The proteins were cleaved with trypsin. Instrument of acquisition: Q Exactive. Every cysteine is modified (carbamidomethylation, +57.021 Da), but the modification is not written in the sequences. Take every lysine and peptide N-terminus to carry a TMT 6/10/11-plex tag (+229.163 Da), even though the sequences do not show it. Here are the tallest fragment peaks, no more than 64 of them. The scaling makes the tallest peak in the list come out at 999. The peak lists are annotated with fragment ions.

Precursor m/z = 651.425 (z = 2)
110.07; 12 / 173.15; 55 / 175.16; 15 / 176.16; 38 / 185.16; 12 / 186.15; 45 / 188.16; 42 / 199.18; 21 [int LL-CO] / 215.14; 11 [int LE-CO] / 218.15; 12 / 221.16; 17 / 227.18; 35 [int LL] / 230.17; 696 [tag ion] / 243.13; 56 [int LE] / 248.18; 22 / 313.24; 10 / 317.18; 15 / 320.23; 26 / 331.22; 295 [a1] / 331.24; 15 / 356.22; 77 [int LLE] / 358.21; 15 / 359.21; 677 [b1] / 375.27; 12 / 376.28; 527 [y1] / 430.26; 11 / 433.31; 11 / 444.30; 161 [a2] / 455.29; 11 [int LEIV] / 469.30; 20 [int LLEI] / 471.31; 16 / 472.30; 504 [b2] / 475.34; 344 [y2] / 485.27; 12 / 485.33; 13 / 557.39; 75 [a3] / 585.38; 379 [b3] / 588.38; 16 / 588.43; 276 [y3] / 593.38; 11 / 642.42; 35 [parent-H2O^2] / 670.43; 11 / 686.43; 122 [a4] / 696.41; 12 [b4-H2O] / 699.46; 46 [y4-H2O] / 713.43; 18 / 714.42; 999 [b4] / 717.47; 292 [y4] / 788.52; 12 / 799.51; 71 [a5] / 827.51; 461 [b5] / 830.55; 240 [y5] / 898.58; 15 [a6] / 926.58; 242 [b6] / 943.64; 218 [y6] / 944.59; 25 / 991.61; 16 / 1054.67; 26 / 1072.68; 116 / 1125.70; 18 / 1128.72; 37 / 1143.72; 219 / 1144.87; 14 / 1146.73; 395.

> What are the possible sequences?
ELLEIVK - 99%